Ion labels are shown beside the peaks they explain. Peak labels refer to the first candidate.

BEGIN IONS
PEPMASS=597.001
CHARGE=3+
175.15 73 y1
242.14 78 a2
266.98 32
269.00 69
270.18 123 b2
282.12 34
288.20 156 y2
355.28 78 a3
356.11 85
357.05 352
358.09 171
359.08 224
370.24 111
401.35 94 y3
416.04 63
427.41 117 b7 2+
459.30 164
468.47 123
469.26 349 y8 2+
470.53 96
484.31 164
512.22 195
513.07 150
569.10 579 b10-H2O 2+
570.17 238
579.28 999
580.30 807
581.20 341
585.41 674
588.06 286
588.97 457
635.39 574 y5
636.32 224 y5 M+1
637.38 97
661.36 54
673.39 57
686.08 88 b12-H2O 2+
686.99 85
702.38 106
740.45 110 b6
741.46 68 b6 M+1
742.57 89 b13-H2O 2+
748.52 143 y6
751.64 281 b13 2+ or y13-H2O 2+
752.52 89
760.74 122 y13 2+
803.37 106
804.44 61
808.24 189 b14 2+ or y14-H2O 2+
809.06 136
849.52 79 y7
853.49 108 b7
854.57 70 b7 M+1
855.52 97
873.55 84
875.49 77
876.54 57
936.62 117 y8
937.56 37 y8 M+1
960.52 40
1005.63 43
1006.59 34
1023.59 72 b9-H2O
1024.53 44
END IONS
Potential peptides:
- (cam)-VLINDQLSTISM(ox)ILR (0.60)

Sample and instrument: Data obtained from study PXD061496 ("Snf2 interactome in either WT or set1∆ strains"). The sample derives from Saccharomyces cerevisiae. The study asks whether the histone H3K4 methyltransferase complex SET1C/COMPASS interacts with and methylates the SWI/SNF remodeler subunit Snf2 in vivo. GFP-tagged Snf2 was affinity-purified with GFP nanobodies from wild-type and set1 deletion yeast strains (three biological replicates each, plus untagged controls), and co-purifying proteins and modifications were identified by LC-MS/MS. Experimental condition: material: Snf2-GFP affinity purification; extract: GFP nanobody pull-down, in-gel trypsin digest. Digestion enzyme: trypsin. Instrument for these spectra: Orbitrap Fusion. The fragment scans are low resolution (about ±0.5 m/z).